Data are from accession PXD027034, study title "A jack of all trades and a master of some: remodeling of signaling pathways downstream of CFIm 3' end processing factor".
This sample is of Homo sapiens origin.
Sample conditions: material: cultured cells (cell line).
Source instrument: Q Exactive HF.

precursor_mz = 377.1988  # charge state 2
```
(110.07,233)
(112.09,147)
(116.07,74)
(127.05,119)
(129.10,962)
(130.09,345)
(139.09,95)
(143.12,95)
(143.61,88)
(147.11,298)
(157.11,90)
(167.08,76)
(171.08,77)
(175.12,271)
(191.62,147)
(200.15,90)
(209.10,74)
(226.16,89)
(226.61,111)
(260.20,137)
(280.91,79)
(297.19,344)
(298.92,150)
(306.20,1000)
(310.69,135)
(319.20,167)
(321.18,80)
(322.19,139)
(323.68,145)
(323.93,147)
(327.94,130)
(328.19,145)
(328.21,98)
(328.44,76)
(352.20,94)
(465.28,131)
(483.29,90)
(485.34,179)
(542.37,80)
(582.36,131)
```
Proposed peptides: no confident match